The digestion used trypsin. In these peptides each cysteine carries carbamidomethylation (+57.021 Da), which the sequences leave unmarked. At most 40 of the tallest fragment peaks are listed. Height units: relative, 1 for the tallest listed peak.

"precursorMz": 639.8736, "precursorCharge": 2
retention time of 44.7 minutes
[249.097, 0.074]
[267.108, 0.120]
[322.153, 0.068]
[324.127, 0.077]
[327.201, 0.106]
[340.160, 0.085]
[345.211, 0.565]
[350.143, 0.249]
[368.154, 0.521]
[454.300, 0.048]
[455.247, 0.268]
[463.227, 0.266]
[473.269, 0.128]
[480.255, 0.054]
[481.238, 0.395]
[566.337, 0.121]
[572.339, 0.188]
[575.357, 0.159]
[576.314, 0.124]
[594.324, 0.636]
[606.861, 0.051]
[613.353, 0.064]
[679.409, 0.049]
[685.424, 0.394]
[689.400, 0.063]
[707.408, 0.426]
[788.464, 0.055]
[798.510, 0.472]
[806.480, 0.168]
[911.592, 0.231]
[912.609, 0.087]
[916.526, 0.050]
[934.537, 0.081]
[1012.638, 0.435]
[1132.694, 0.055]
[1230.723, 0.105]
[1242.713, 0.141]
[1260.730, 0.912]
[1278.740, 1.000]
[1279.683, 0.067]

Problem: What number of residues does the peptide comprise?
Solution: Peptide length = 11 residues.

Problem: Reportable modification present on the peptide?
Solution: Yes, acetylation on the N-terminus.

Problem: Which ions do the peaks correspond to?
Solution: 345.211 y3; 473.269 y4; 572.339 y5; 685.424 y6; 798.510 y7; 911.592 y8; 1012.638 y9; 575.357 y10^2; 267.108 b2; 368.154 b3; 481.238 b4; 594.324 b5; 707.408 b6; 806.480 b7; 934.537 b8; 327.201 y3-18; 566.337 y10-18^2; 249.097 b2-18; 350.143 b3-18; 463.227 b4-18; 576.314 b5-18; 689.400 b6-18; 788.464 b7-18; 916.526 b8-18; 340.160 a3; 679.409 a6; 1278.740 precursor; 454.300 LLVQ internal

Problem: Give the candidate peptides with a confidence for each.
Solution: [Acetyl]-SHTILLVQPTK 99%

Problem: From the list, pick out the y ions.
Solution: y3, y4, y5, y6, y7, y8, y9 and y10.